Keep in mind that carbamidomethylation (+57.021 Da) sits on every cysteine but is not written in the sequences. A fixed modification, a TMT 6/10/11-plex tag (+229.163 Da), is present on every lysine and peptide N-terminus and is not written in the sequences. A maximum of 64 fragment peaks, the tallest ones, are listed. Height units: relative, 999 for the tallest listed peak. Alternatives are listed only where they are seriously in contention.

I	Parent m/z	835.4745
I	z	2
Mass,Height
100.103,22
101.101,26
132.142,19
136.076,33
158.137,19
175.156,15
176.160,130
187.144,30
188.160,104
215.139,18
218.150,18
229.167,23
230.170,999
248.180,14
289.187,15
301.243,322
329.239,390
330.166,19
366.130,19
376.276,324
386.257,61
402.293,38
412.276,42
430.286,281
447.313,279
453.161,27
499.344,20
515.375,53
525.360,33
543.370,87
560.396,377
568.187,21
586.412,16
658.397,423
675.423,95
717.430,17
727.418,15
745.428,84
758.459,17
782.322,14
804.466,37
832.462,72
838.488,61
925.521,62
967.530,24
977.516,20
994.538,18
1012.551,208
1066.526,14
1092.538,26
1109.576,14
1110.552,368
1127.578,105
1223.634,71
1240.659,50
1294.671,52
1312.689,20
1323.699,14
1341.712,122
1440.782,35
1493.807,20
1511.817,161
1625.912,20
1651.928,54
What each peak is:
376.276 → y1
447.313 → y2
560.396 → y3
675.423 → y4
838.488 → y5
925.521 → y6
1012.551 → y7
1127.578 → y8
1240.659 → y9
1341.712 → y10
329.239 → b1
430.286 → b2
543.370 → b3
658.397 → b4
745.428 → b5
832.462 → b6
1110.552 → b8
1223.634 → b9
1294.671 → b10
994.538 → y7-H2O
1109.576 → y8-H2O
1323.699 → y10-H2O
412.276 → b2-H2O
525.360 → b3-H2O
727.418 → b5-H2O
977.516 → b7-H2O
1092.538 → b8-H2O
301.243 → a1
402.293 → a2
515.375 → a3
717.430 → a5
804.466 → a6
187.144 → internal TI-CO
215.139 → internal TI
330.166 → internal TID
366.130 → internal SYD
453.161 → internal DSSY
136.076 → Imm-Y
230.170 → intact tag
Peptide matches:
- VTIDSSYDIAK - near certain, 99%
Modifications: only the fixed ones | Elemental formula: C69[13C]8H126N14[15N]2O24 | Monoisotopic mass: 1668.9340 Da | Share of listed intensity explained: 85% | Bonds covered: 10 of 10 | Protein match: Chitinase-3-like protein 1 (CHI3L1, P36222) | Residues: 183-193 | Residues the ladder does not order: none

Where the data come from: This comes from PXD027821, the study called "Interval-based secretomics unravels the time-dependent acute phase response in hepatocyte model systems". Species: Homo sapiens. The study measures time-resolved protein secretion of the hepatocyte cell lines HepG2 and HepaRG after acute-phase stimulation with IL1b or IL6, using short serum-free collection windows over several days. It also tests ADAM and matrix metalloprotease inhibitors, such as TAPI-0, for their effect on cell surface shedding. Samples were multiplexed with TMT labels. Conditions of this sample: material: secretome (cell culture supernatant). The protease used was trypsin. Note that the instrument was Q Exactive.